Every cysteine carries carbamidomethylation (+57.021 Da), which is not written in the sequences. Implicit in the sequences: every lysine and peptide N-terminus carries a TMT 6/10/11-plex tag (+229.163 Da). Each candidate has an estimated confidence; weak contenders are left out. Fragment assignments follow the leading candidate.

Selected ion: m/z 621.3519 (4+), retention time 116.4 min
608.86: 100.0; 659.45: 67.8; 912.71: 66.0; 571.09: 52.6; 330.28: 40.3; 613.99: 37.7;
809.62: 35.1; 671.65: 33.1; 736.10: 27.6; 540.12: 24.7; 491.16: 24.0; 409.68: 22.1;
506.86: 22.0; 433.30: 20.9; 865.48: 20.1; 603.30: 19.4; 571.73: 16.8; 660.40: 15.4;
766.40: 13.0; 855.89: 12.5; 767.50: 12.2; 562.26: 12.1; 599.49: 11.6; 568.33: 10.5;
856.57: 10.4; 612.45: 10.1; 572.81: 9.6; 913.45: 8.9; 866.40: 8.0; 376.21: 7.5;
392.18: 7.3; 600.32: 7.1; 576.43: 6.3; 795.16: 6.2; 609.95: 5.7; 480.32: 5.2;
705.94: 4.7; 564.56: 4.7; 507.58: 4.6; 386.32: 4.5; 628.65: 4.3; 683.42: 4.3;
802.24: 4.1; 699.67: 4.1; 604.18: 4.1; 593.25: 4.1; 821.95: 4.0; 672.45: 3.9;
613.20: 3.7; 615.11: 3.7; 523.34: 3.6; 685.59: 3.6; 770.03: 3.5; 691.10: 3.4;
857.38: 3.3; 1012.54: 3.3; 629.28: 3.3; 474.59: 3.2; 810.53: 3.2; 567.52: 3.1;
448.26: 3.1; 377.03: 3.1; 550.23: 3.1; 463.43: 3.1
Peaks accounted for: y1 at 376.21; y3 at 562.26; y4 at 659.45; y4 2+ at 330.28; y7 2+ at 613.99; y7 3+ at 409.68; y8 2+ at 671.65; y9 2+ at 736.10; y9 3+ at 491.16; y10 2+ at 809.62; y10 3+ at 540.12; b4 at 766.40; b5 at 865.48; b5 2+ at 433.30; b6 at 1012.54; b6 2+ at 506.86; b7 2+ at 571.09; b10 2+ at 855.89; b11 2+ at 912.71; y4 M+1 at 660.40; b5 M+1 at 866.40
Putative IDs:
1) M(+15.99)FEIVFEDPKIPGEK, probability 0.99
Formula: C107[13C]12H187N20[15N]3O31S; Calculated mass: 2481.3798 Da; Explained intensity: 62%; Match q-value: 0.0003; Taxon: Homo sapiens; Observed mass: 2481.378 Da; Residues the ladder does not order: M1-I4, P9-K10, G13-E14

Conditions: The sample was sourced from Homo sapiens. Sample details: fraction: 18. The digestion used trypsin. These are CID spectra acquired on Orbitrap Fusion Lumos. Low-resolution MS/MS; allow 0.5 m/z on fragment masses.